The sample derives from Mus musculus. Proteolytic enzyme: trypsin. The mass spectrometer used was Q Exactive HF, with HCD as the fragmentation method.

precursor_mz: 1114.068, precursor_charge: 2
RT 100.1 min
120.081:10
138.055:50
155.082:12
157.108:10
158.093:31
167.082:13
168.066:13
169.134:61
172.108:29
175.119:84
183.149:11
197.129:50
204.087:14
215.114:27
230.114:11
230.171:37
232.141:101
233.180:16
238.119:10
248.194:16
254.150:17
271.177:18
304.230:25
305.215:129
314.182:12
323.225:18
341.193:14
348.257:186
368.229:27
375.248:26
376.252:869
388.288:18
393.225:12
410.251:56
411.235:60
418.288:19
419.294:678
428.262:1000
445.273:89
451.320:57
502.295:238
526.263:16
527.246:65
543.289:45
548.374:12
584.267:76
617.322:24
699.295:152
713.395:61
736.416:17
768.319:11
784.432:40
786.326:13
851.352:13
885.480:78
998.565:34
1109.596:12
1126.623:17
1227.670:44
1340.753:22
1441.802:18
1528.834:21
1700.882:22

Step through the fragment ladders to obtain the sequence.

A precursor at m/z 1114.068 with charge 2+ means a neutral mass of 2226.121 Da.

Beginning at water plus a proton (19.018), read the y ions from the C-terminus:
y1 175.119: +156.101 = R
y2 232.141: +57.022 = G
y4 428.262: +196.121 = possibly P + V (order not shown)
y5 543.289: +115.027 = D
y7 713.395: +170.106 = possibly A + V, or G + L/I (order not shown)
y8 784.432: +71.037 = A
y9 885.480: +101.048 = T
y10 998.565: +113.085 = L/I
y11 1126.623: +128.058 = Q
y12 1227.670: +101.047 = T
y13 1340.753: +113.083 = L/I
y14 1441.802: +101.049 = T
y15 1528.834: +87.032 = S
y17 1700.882: +172.048 = possibly D + G (order not shown)
Between the last y ion and the whole peptide (MH+): 526.25 = a stretch that the mass alone does not identify

b ladder, starting at 1.007 for a proton, read from the N-terminus:
b1 376.252: +375.245 = A with the terminal +304.21
b2 527.246: +150.994 = C(+47.98)
b3 584.267: +57.021 = G
b4 699.295: +115.028 = D
b5 786.326: +87.031 = S

Partial sequence: (+304.21)-AC(+47.98)GDSTLTQLTA[170.106 Da]D[196.121 Da]GR. I and L are not distinguished.

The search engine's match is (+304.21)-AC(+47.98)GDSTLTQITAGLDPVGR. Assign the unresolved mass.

Gap 170.106 -> GL (170.106)
Gap 196.121 -> PV (196.121)
Total: 2226.112 Da calculated, 2226.121 Da from the precursor.

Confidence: probable
Fragment assignments:
| m/z | ion |
|---|---|
| 157.108 | y1-H2O |
| 158.093 | y1-NH3 |
| 169.134 | int. PV-CO |
| 175.119 | y1 |
| 197.129 | int. PV |
| 215.114 | y2-NH3 |
| 230.114 | int. TQ |
| 232.141 | y2 |
| 254.150 | int. PVG |
| 305.215 | whole tag |
| 314.182 | y3-NH3 |
| 348.257 | a1 |
| 376.252 | b1 |
| 410.251 | y4-H2O |
| 411.235 | y4-NH3 |
| 428.262 | y4 |
| 526.263 | y5-NH3 |
| 527.246 | b2 |
| 543.289 | y5 |
| 584.267 | b3 |
| 699.295 | b4 |
| 713.395 | y7 |
| 768.319 | b5-H2O |
| 784.432 | y8 |
| 786.326 | b5 |
| 885.480 | y9 |
| 998.565 | y10 |
| 1109.596 | y11-NH3 |
| 1126.623 | y11 |
| 1227.670 | y12 |
| 1340.753 | y13 |
| 1441.802 | y14 |
| 1528.834 | y15 |
| 1700.882 | y17 |